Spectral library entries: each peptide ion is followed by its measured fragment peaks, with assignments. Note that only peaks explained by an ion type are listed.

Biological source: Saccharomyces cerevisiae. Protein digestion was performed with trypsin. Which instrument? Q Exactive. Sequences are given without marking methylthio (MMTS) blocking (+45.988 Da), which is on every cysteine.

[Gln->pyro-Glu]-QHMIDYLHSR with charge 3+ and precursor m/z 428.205
101.07 10 (imm. Q)
110.07 100 (imm. H)
136.08 24 (imm. Y)
158.09 10 (y1-NH3+)
175.12 39 (y1+)
200.11 9 (y3++)
221.10 17 (a2+)
249.10 27 (b2+)
262.15 10 (y2+)
380.14 11 (b3+)
399.21 25 (y3+)
512.29 8 (y4+)
608.25 20 (b5+)
675.36 5 (y5+)
790.38 10 (y6+)
Confidence: high, 99%

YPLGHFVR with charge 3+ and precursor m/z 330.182
70.07 80 (imm. P)
72.08 10 (imm. V)
86.10 100 (imm. L/I)
110.07 9 (imm. H)
120.08 19 (imm. F)
136.08 83 (imm. Y)
175.12 14 (y1+)
279.66 12 (y4++)
308.17 10 (y5++)
364.71 6 (y6++)
413.24 6 (y7++)
421.25 15 (y3+)
558.31 3 (y4+)
615.33 31 (y5+)
728.42 13 (y6+)
Confidence: high, 99%

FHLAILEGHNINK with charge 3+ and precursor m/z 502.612
110.07 44 (imm. H)
120.08 21 (imm. F)
129.10 100 (y1-H2O+)
130.09 33 (y1-NH3+)
147.11 48 (y1+)
257.14 15 (a2+)
285.13 49 (b2+)
398.22 13 (b3+)
623.34 12 (b11++)
682.36 10 (y6+)
Confidence: high, 99%

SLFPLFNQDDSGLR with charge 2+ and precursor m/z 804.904
120.08 83 (imm. F)
173.13 47 (a2+)
175.12 12 (y1+)
183.15 44 (int PL-CO)
201.12 52 (b2+)
211.14 34 (int PL)
217.13 7 (int FP-CO)
245.13 11 (int FP)
348.19 5 (b3+)
358.21 14 (int LFP)
432.26 32 (y4+)
472.25 5 (int PLFN)
547.28 19 (y5+)
631.31 43 (y11++)
662.31 16 (y6+)
704.85 14 (y12++)
790.37 17 (y7+)
887.38 7 (y8-NH3+)
904.41 48 (y8+)
1034.46 5 (y9-NH3+)
1051.48 83 (y9+)
1164.56 22 (y10+)
1244.59 4 (y11-NH3+)
1261.61 100 (y11+)
1408.69 6 (y12+)
Confidence: high, 99%